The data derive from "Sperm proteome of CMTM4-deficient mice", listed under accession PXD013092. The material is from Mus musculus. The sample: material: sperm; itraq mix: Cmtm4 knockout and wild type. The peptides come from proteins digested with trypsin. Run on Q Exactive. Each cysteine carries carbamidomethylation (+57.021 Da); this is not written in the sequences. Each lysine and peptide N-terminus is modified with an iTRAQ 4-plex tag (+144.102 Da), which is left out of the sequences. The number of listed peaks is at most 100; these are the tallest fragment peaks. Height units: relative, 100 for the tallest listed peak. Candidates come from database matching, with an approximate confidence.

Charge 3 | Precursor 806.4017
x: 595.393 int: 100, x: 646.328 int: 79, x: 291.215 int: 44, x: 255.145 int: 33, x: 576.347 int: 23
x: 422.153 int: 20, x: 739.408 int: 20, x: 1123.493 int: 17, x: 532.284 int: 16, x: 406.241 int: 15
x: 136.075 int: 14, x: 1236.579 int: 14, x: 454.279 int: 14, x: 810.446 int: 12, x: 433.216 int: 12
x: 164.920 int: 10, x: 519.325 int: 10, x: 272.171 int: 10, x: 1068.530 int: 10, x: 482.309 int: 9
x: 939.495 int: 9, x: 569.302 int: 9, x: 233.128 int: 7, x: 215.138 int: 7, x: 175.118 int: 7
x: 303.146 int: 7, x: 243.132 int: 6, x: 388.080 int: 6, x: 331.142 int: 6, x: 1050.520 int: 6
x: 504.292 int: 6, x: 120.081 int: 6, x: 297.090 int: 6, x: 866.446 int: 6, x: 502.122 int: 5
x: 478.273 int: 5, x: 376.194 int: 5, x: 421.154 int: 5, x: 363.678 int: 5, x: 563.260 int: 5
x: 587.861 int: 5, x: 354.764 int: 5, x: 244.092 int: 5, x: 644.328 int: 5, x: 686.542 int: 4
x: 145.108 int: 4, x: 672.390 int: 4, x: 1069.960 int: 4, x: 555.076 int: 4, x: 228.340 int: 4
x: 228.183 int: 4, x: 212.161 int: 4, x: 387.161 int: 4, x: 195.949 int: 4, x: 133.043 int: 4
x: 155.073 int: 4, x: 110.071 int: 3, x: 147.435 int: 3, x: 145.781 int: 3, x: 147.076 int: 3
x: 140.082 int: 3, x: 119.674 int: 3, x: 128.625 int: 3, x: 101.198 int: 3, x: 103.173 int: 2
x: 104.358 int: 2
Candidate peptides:
- SGSGVNPYCGLIEEAYGLDK | 99%
Modified residues: only the fixed ones
Chemical formula: C100[13C]6H165N25[15N]2O35S
Precursor mass error: +0.4 ppm
Share of listed intensity explained: 49%
Bond coverage: 14 of 19
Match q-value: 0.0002
Precursor neutral mass: 2416.183 Da
Residues whose order the peaks leave open: S1-S3, P7-G10
Matched peaks:
m/z 646.328: b6+
m/z 291.215: y1+
m/z 576.347: y4+
m/z 739.408: y5+
m/z 1123.493: b10+
m/z 532.284: b5+
m/z 406.241: y2+
m/z 136.075: immonium Y
m/z 1236.579: b11+
m/z 810.446: y6+
m/z 433.216: b4+
m/z 519.325: y3+
m/z 1068.530: y8+
m/z 939.495: y7+
m/z 215.138: internal-IE-CO
m/z 243.132: internal-IE
m/z 331.142: internal-CGL
m/z 1050.520: y8-H2O+
m/z 504.292: a5+
m/z 376.194: b3+
m/z 421.154: internal-PYC
m/z 145.108: whole tag
m/z 133.043: immonium C(cam)